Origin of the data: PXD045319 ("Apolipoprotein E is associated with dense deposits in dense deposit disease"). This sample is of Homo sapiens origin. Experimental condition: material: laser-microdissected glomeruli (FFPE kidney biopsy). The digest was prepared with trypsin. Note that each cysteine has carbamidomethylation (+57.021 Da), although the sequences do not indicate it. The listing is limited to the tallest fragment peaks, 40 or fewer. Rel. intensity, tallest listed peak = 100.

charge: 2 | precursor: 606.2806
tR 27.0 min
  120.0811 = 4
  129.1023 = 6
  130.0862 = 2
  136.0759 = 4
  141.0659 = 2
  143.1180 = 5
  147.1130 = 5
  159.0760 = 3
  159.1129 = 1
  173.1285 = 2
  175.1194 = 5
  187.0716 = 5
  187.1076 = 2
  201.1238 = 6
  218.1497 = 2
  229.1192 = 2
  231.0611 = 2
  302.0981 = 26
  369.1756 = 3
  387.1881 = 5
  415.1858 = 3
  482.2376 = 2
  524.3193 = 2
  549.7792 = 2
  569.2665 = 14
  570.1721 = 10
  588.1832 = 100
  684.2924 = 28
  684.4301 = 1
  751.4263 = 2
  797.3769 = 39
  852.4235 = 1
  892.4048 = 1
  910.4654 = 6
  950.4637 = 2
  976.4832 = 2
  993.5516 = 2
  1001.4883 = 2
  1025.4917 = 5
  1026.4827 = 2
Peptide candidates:
#1 ADDIIN(deam)SSGYR, 0.99
Modified residues: deamidation on N6; Elemental formula: C50H78N14O21; Calculated mass: 1210.5466 Da; Precursor mass error: +0.0 ppm; Bond coverage: 7 of 10; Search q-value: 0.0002; From protein: Acyl-coenzyme A synthetase ACSM2B, mitochondrial (ACSM2B, Q68CK6); Protein's organism: Homo sapiens
Interpreted peaks:
mz,ion
136.0759,Imm-Y
159.0760,a2
175.1194,y1
187.0716,b2
201.1238,int DI-CO
229.1192,int DI
231.0611,int DD
302.0981,b3
387.1881,a4
415.1858,b4
482.2376,y4
569.2665,y5
684.2924,y6
797.3769,y7
910.4654,y8
1025.4917,y9